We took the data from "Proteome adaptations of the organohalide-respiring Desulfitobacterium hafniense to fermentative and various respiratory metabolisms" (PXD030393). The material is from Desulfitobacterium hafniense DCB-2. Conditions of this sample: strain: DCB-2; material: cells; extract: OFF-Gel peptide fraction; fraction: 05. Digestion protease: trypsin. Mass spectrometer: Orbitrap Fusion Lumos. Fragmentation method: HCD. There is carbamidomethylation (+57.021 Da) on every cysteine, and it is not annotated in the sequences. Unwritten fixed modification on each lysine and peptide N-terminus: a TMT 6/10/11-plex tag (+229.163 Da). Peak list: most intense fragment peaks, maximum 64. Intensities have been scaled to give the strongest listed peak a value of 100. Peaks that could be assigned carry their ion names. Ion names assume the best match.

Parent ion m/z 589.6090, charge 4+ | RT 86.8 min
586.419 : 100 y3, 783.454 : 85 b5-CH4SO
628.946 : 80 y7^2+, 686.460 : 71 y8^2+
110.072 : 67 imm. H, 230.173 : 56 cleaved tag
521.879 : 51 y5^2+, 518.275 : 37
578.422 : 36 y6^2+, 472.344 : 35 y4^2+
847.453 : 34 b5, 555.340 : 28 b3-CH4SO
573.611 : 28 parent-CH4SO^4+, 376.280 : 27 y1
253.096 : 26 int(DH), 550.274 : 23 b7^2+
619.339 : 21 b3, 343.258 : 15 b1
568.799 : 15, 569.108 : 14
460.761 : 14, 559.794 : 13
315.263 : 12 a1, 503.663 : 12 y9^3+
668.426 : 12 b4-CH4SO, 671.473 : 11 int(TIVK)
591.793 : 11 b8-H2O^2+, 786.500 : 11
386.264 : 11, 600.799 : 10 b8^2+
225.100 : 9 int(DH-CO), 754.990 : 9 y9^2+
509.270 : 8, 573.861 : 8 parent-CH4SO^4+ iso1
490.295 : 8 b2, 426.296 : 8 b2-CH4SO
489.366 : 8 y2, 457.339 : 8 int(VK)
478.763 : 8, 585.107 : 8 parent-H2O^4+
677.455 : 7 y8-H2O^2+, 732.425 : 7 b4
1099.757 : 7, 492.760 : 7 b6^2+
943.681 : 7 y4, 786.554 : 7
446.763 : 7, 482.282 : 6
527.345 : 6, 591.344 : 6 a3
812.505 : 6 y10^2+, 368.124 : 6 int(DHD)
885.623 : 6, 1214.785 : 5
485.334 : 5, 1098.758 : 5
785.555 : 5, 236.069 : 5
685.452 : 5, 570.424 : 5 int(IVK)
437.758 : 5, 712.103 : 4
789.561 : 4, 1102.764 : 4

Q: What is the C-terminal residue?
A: Residue: lysine (K).

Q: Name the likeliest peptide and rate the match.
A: LM[Oxidation]ELDHDTIVKPLK
Probability: 99%

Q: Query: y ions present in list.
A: y1, y2, y3, y4, y5, y6, y7, y8, y9 and y10.

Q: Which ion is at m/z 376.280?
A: Identity of m/z 376.280: y1 - the last residue (K), charge 1+.